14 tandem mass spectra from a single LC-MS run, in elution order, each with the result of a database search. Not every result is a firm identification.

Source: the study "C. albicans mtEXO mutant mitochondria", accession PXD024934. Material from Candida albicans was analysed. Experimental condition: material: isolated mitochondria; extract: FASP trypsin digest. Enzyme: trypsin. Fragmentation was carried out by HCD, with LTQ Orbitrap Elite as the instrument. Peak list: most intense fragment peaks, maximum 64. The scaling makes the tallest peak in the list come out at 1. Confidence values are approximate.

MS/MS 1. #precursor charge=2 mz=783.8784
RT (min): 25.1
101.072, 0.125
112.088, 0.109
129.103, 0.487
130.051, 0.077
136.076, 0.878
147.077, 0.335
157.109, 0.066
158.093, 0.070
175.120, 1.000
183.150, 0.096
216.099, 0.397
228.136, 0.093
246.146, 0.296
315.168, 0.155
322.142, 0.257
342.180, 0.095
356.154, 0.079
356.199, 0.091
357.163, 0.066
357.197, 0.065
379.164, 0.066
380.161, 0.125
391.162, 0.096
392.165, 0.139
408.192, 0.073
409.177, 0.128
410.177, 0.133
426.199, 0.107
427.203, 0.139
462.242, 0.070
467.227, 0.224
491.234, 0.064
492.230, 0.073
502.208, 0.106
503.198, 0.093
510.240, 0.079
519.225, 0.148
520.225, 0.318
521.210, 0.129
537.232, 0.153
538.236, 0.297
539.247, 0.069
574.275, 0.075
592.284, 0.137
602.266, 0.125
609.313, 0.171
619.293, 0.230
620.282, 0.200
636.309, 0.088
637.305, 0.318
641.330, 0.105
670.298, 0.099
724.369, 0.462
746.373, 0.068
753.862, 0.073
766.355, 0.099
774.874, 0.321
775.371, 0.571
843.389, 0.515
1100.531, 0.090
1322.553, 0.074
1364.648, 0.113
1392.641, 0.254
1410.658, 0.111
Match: KVYVESDKEYER and a sodium ion in place of a proton (+21.982 Da), position not fixed by the fragments
Conf.: 0.40
Runners-up: something else (confidence 0.60)
Peak labels: R-17 immonium at 112.09; Y immonium at 136.08; y1-18 at 157.11; y1-17 at 158.09; y1 at 175.12; y3 at 467.23; b5 at 641.33; y10^2 at 670.30; y5 at 724.37; p-18^2 at 774.87; p-17^2 at 775.37; b7 at 843.39; b9 at 1100.53; y10-17 at 1322.55; a11 at 1364.65; b11 at 1392.64

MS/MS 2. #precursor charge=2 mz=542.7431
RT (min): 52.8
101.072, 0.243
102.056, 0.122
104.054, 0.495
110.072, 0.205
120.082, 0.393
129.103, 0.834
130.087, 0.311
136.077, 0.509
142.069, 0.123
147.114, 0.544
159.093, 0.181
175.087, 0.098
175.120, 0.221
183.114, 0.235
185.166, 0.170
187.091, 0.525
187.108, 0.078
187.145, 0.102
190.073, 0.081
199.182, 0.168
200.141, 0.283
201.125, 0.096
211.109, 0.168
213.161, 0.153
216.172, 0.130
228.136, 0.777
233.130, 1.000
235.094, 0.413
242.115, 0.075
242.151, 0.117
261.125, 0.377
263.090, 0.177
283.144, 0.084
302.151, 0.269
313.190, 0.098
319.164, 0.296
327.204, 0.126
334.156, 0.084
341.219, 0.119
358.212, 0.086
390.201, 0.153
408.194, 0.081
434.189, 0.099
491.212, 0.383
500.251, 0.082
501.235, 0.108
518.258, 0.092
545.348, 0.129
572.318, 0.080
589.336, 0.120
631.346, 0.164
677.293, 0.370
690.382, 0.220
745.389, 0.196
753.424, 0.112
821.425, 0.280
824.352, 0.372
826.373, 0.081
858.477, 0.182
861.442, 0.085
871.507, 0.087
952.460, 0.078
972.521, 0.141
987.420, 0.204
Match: PYFWGDGDK
Conf.: 0.99
Calculated monoisotopic mass: 1083.4662 Da
Error: +5.1 ppm
Peak labels: F immonium at 120.08; y1-18 at 129.10; y1-17 at 130.09; Y immonium at 136.08; y1 at 147.11; W immonium at 159.09; a2 at 233.13; b2 at 261.13; y3 at 319.16; b3 at 408.19; y4 at 434.19; y5 at 491.21; y6 at 677.29; y8 at 987.42

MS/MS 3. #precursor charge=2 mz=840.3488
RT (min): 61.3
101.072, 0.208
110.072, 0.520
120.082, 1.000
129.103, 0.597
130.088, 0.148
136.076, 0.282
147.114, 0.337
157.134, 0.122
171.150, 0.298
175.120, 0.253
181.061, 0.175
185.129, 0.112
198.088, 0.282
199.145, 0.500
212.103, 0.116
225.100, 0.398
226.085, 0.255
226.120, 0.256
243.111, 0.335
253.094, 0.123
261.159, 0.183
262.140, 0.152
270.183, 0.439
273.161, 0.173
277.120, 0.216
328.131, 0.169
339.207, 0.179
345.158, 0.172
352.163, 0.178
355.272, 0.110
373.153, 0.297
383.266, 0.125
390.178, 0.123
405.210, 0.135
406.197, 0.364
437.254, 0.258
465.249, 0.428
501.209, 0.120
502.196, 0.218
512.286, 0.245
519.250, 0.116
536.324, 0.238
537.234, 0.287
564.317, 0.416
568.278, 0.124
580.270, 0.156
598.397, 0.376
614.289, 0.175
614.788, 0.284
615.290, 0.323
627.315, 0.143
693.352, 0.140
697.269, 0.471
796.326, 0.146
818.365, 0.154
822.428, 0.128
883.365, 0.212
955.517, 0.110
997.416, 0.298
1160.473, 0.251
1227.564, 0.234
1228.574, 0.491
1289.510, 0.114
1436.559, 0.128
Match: QNFEYNSVC[+57.0215]MGSDK with an M+1 precursor
Conf.: 0.99
Calculated monoisotopic mass: 1677.6763 Da
Peak labels: a1 at 101.07; F immonium at 120.08; y1-18 at 129.10; y1-17 at 130.09; Y immonium at 136.08; y1 at 147.11; b2-18 at 225.10; b2-17 at 226.09; b2 at 243.11; y2 at 262.14; b3-17 at 373.15; b3 at 390.18; y4 at 406.20; b4-18 at 501.21; b4-17 at 502.20; y5 at 537.23; y6 at 697.27; b6 at 796.33; b7 at 883.37; y9 at 997.42; y10 at 1160.47; y11 at 1289.51; y12 at 1436.56

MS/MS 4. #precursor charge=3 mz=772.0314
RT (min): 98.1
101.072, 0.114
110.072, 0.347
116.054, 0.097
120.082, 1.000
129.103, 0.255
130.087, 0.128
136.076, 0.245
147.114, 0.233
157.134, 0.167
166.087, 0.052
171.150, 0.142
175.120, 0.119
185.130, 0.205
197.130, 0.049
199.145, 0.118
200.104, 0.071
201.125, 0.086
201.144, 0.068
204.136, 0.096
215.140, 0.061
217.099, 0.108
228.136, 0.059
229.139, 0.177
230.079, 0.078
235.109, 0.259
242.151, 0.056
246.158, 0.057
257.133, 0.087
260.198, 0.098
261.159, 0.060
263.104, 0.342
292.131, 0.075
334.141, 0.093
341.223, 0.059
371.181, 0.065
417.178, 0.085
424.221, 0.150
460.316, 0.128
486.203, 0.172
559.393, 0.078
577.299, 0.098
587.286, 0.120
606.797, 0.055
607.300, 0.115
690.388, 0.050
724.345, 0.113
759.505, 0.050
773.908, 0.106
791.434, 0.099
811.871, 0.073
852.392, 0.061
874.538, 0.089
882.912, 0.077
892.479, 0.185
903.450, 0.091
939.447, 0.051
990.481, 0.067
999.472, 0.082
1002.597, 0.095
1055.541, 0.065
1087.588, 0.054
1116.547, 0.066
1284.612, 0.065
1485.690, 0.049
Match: FDATIAAHDEEIFQHYGYGK with an M+2 precursor
Conf.: 0.99
Calculated monoisotopic mass: 2311.0546 Da
Peak labels: Q immonium at 101.07; H immonium at 110.07; F immonium at 120.08; y1-18 at 129.10; y1-17 at 130.09; Y immonium at 136.08; y1 at 147.11; internal IA-28 at 157.13; internal IA at 185.13; internal TI-18 at 197.13; y2 at 204.14; internal TI at 215.14; a2 at 235.11; internal IF at 261.16; b2 at 263.10; b3 at 334.14; b4-18 at 417.18; y4 at 424.22; y5 at 587.29; y6 at 724.35; y13^2 at 811.87; y15^2 at 882.91; y16^2 at 939.45; y8 at 999.47

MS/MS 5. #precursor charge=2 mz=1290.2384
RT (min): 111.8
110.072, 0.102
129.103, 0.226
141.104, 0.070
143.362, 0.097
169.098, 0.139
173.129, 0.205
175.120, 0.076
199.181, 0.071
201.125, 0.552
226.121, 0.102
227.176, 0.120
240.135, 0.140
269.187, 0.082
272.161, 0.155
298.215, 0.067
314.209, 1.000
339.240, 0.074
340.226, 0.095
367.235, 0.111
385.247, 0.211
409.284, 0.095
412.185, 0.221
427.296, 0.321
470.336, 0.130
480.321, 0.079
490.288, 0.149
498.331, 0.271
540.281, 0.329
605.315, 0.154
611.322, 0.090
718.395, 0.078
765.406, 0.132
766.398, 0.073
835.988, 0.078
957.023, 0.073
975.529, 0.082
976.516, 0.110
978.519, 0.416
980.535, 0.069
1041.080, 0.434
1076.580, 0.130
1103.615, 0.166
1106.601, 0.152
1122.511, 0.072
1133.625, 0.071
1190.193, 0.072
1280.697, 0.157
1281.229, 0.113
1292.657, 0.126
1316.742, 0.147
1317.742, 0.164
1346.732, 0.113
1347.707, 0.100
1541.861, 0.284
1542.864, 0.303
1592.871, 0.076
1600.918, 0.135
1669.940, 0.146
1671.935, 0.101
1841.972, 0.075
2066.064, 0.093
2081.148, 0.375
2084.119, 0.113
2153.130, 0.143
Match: SLLLAPAAGDKPQPIKPYIDELTK with an M+1 precursor
Conf.: 0.99
Calculated monoisotopic mass: 2577.4418 Da
Peak labels: y1-18 at 129.10; internal AP-28 at 141.10; internal AP at 169.10; a2 at 173.13; internal LL-28 at 199.18; b2 at 201.13; internal PQ at 226.12; internal LL at 227.18; internal APA at 240.14; internal LLA at 298.22; b3 at 314.21; internal PIK at 339.24; b4-18 at 409.28; internal PAAGD at 412.19; b4 at 427.30; a5 at 470.34; b5-18 at 480.32; y4 at 490.29; b5 at 498.33; internal PAAGDK at 540.28; y5 at 605.32; y6 at 718.40; y17^2 at 957.02; y8 at 978.52; y19^2 at 1041.08; y20^2 at 1076.58; y9 at 1106.60; p-18^2 at 1280.70; p-17^2 at 1281.23; y11 at 1316.74; y11 iso1 at 1317.74; y13 at 1541.86; y13 iso1 at 1542.86; b16 at 1600.92; y14 at 1669.94; y16 at 1841.97; y19 at 2081.15

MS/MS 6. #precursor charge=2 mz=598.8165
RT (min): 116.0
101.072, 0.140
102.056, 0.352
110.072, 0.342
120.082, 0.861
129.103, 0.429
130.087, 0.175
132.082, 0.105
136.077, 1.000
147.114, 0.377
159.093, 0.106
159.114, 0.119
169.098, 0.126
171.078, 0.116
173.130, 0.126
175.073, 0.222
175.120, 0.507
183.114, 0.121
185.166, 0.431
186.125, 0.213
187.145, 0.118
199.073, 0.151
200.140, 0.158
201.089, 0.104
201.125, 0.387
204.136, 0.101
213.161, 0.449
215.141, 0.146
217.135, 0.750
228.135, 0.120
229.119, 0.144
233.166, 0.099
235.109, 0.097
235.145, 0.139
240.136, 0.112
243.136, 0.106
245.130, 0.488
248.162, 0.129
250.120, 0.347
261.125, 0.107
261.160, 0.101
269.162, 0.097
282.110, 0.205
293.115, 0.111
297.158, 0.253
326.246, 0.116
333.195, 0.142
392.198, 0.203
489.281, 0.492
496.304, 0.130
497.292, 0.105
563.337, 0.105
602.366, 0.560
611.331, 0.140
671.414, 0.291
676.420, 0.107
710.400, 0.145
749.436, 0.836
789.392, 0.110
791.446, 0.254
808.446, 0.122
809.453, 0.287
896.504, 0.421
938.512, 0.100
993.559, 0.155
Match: DSPFFLSINR with an M+1 precursor
Conf.: 0.99
Calculated monoisotopic mass: 1194.6033 Da
Peak labels: F immonium at 120.08; a2 at 175.07; y1 at 175.12; b3-18 at 282.11; internal PFF at 392.20; y4 at 489.28; y5 at 602.37; y6 at 749.44; y7 at 896.50; y8 at 993.56

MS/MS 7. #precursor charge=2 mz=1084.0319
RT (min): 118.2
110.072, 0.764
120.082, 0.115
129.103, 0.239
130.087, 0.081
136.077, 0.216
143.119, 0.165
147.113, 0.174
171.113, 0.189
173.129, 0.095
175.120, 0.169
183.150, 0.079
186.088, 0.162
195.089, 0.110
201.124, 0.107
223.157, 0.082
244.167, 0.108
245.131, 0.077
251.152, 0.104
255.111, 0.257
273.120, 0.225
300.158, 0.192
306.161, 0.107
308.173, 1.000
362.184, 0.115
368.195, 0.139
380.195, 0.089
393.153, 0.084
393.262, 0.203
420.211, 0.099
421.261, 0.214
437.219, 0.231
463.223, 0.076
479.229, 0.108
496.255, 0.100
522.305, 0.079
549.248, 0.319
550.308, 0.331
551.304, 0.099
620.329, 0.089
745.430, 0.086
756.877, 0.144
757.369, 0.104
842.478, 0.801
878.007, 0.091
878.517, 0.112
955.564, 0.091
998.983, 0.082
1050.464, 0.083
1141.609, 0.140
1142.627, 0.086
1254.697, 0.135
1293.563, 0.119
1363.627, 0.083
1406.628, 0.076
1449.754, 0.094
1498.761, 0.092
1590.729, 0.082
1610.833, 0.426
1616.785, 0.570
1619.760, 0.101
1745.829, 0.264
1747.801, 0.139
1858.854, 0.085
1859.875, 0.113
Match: IGHIEPLINEWSLDNEMR with an M+1 precursor
Conf.: 0.90
Calculated monoisotopic mass: 2165.0575 Da
Peak labels: H immonium at 110.07; a2 at 143.12; b2 at 171.11; y1 at 175.12; y2 at 306.16; b3 at 308.17; internal HIE-18 at 362.18; internal HIE at 380.20; a4 at 393.26; b4 at 421.26; internal GHIE at 437.22; a5 at 522.31; y4 at 549.25; b5 at 550.31; y8 at 1050.46; y10 at 1293.56; y13 at 1616.79; y14 at 1745.83

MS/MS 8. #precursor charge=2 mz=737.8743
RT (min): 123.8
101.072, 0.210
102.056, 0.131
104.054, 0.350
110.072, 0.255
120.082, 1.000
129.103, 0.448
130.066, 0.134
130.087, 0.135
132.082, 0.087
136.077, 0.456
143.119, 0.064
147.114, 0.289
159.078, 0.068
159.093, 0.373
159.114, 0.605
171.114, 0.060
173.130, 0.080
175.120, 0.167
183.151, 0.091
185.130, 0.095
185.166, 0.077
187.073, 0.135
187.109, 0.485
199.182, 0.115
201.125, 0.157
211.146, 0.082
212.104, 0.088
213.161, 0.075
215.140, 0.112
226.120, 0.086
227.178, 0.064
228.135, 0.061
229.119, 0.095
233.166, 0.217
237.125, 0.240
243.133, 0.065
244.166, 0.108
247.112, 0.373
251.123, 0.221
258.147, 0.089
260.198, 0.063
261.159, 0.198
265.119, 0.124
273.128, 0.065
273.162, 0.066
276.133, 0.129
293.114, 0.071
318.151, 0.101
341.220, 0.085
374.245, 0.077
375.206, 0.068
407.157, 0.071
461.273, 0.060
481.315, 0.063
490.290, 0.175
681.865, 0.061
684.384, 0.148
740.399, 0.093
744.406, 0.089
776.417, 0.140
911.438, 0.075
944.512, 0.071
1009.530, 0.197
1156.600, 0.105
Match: SVMFGSDFITIEK with an M+1 precursor
Conf.: 0.80
Runners-up: something else (confidence 0.20)
Peak labels: E immonium at 102.06; M immonium at 104.05; F immonium at 120.08; y1-18 at 129.10; y1-17 at 130.09; y1 at 147.11; a2 at 159.11; b2 at 187.11; y2-18 at 258.15; b3 at 318.15; internal FGSD at 407.16; y4 at 490.29; y9 at 1009.53; y10 at 1156.60

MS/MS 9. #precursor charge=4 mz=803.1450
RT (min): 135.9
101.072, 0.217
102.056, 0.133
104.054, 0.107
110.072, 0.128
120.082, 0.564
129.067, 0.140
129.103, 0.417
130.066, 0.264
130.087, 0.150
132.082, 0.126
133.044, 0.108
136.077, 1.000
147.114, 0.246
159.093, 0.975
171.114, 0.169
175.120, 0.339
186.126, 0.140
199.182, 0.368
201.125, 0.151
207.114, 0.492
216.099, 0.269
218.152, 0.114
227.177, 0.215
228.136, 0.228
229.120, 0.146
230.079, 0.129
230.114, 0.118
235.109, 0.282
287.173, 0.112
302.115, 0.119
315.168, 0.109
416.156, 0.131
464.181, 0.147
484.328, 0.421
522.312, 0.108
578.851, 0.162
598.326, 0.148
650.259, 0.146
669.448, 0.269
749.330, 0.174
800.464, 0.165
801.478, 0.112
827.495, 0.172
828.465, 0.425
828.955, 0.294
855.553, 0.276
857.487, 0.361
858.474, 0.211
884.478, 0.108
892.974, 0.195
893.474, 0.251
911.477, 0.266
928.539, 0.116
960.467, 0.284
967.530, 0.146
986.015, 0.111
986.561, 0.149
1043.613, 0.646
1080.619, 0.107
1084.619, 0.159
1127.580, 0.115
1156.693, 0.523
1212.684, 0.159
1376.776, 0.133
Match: AYNDWVVQC[+57.0215]TWEGDNNVLGMSVGKPIVR with an M+2 precursor
Conf.: 0.90
Calculated monoisotopic mass: 3206.5277 Da
Peak labels: Q immonium at 101.07; E immonium at 102.06; M immonium at 104.05; C(cam) immonium at 133.04; Y immonium at 136.08; W immonium at 159.09; internal LG at 171.11; y1 at 175.12; internal GK at 186.13; a2 at 207.11; internal VQ at 228.14; internal ND at 230.08; b2 at 235.11; internal DW at 302.12; b4 at 464.18; y4 at 484.33; y10^2 at 522.31; y11^2 at 578.85; b5 at 650.26; y6 at 669.45; b6 at 749.33; y16^2 at 828.47; y8 at 855.55; y17^2 at 892.97; y17^2 iso1 at 893.47; y18^2 at 986.02; y10 at 1043.61; y11 at 1156.69

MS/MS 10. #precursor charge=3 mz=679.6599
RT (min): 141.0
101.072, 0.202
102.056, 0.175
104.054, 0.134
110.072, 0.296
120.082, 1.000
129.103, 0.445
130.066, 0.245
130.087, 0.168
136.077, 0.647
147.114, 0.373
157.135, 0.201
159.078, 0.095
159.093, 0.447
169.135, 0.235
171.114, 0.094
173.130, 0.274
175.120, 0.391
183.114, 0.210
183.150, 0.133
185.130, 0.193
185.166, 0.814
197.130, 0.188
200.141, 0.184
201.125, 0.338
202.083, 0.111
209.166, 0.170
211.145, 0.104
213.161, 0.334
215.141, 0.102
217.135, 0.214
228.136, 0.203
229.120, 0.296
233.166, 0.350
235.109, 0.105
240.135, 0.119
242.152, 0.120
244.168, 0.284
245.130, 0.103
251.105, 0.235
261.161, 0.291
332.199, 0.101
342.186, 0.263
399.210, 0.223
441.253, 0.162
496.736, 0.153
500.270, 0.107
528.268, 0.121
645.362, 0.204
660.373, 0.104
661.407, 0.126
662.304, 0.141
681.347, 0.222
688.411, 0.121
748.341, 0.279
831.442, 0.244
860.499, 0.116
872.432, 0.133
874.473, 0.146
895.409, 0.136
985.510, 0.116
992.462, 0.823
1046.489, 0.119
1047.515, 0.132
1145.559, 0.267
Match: LDINSDWSLPFSFDSHR with an M+1 precursor
Conf.: 0.90
Calculated monoisotopic mass: 2034.9436 Da
Peak labels: H immonium at 110.07; F immonium at 120.08; W immonium at 159.09; y1 at 175.12; a2 at 201.13; b2 at 229.12; y3 at 399.21; y8^2 at 496.74; y6 at 748.34; y7 at 895.41; y8 at 992.46

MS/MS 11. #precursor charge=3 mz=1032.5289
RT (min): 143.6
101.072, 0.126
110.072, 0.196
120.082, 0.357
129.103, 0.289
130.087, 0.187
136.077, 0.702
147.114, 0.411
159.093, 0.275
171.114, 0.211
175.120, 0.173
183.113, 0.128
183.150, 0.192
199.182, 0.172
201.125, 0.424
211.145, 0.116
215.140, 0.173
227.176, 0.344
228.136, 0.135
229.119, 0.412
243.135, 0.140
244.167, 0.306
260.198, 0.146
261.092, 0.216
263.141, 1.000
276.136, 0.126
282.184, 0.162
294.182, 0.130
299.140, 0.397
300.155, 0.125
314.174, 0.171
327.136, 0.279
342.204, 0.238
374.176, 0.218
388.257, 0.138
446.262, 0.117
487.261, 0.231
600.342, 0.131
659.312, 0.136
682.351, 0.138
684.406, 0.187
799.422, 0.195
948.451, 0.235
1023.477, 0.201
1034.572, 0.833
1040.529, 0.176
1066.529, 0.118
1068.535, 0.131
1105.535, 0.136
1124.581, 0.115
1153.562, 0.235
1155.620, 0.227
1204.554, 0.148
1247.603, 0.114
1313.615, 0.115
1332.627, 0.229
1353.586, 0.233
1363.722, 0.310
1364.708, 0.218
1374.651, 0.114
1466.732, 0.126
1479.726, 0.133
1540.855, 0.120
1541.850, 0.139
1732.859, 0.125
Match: YYLQALEHANEIGLDPLSDEYTGIQLK with an M+2 precursor
Conf.: 0.90
Calculated monoisotopic mass: 3092.5342 Da
Peak labels: Q immonium at 101.07; H immonium at 110.07; y1-18 at 129.10; y1-17 at 130.09; Y immonium at 136.08; y1 at 147.11; y2 at 260.20; a2 at 299.14; internal EIG at 300.16; internal ALE at 314.17; b2 at 327.14; y3 at 388.26; y12^2 at 682.35; y9 at 1066.53; y10 at 1153.56; b11 at 1332.63; y12 at 1363.72

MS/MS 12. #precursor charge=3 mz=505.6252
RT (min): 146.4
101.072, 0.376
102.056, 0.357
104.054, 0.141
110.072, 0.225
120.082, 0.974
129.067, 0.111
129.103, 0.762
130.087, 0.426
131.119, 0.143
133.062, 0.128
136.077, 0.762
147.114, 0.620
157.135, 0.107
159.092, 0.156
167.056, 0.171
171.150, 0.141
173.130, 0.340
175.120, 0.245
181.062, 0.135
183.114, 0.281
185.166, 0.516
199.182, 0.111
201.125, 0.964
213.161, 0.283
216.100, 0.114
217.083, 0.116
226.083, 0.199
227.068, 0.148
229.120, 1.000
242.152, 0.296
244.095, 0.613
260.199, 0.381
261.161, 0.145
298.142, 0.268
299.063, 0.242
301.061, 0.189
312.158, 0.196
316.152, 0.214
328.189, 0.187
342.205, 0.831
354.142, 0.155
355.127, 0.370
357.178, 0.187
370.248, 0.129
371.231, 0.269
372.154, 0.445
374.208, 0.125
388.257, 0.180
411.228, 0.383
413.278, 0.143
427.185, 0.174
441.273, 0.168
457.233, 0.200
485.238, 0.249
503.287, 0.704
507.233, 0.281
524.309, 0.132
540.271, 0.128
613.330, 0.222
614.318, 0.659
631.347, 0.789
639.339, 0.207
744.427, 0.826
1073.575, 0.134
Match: LDLVESILQDQIK with an M+1 precursor
Conf.: 0.99
Calculated monoisotopic mass: 1512.8399 Da
Peak labels: Q immonium at 101.07; E immonium at 102.06; y1-18 at 129.10; y1-17 at 130.09; y1 at 147.11; internal LV-28 at 185.17; a2 at 201.13; internal LV at 213.16; internal QD-28 at 216.10; internal ES at 217.08; b2 at 229.12; internal LQ at 242.15; internal QD at 244.10; y2 at 260.20; internal VES-18 at 298.14; internal VES at 316.15; internal DLV at 328.19; b3 at 342.21; internal LQD at 357.18; y3-18 at 370.25; y3-17 at 371.23; internal QDQ at 372.15; y3 at 388.26; a4 at 413.28; b4 at 441.27; internal DLVE at 457.23; internal LQDQ at 485.24; y4 at 503.29; y5-18 at 613.33; y5-17 at 614.32; y5 at 631.35; b6-18 at 639.34; y6 at 744.43

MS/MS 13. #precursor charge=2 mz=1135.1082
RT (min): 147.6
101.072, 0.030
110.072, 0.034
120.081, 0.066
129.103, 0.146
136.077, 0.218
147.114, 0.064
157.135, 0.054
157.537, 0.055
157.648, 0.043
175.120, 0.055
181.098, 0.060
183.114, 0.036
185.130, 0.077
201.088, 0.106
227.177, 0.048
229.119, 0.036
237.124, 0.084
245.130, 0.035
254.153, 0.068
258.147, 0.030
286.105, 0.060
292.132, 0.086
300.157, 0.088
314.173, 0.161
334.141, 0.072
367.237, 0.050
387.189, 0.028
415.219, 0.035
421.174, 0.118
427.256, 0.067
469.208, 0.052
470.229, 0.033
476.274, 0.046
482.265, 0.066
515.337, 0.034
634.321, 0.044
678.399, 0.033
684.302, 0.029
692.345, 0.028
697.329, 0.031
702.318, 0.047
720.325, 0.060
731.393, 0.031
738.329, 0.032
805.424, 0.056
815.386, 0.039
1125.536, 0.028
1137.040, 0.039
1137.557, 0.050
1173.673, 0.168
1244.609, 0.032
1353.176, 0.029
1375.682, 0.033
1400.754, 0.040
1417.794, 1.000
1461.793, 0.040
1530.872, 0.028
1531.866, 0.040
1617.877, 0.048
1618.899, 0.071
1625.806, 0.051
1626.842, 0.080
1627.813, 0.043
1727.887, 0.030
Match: ALDSTYSIPFPSPITYGAVIR with an M+1 precursor
Conf.: 0.99
Calculated monoisotopic mass: 2267.1838 Da
Peak labels: F immonium at 120.08; Y immonium at 136.08; a2 at 157.14; y1 at 175.12; b2 at 185.13; internal LD at 229.12; internal PF at 245.13; internal YGA at 292.13; b3 at 300.16; b4 at 387.19; b5-18 at 470.23; y5 at 515.34; y6 at 678.40; b7-18 at 720.33; b7 at 738.33; y11 at 1173.67; y13-17 at 1400.75; y13 at 1417.79; y14 at 1530.87; y14 iso1 at 1531.87

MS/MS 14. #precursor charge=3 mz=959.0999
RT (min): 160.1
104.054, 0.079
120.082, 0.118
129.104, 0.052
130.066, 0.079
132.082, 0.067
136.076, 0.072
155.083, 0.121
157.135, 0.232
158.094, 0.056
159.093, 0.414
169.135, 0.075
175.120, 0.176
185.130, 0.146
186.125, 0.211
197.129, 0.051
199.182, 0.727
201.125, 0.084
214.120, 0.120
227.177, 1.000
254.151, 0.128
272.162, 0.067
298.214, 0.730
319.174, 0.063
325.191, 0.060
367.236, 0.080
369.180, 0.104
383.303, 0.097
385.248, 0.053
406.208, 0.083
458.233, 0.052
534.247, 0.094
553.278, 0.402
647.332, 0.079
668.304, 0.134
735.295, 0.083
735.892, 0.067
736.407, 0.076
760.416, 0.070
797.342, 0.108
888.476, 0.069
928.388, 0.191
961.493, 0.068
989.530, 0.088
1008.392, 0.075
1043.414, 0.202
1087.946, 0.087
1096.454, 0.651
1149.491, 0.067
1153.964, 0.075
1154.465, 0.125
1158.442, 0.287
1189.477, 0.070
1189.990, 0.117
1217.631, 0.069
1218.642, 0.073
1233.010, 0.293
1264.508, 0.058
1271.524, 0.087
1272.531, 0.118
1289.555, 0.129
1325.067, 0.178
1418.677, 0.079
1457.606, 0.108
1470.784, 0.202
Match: LLAISADPVEANSDWIDDMEDFSGSR, carrying a sodium ion in place of a proton (+21.982 Da) at an undetermined site
Conf.: 0.90
Peak labels: M immonium at 104.05; F immonium at 120.08; internal LA-28 at 157.14; y1-17 at 158.09; W immonium at 159.09; internal PV-28 at 169.14; y1 at 175.12; internal LA at 185.13; internal PV at 197.13; a2 at 199.18; internal IS at 201.13; b2 at 227.18; internal AIS-18 at 254.15; internal AIS at 272.16; b3 at 298.21; y3 at 319.17; internal LAIS at 385.25; y4 at 406.21; y5 at 553.28; y6 at 668.30; y7 at 797.34; y8 at 928.39; y9 at 1043.41; y19-17^2 at 1087.95; y19^2 at 1096.45; y20^2 at 1153.96; y20^2 iso1 at 1154.47; y10 at 1158.44; y21^2 at 1189.48; y22^2 at 1233.01; y11 at 1271.52; y11 iso1 at 1272.53; y23^2 at 1289.56; y24^2 at 1325.07; b14 at 1418.68; y12 at 1457.61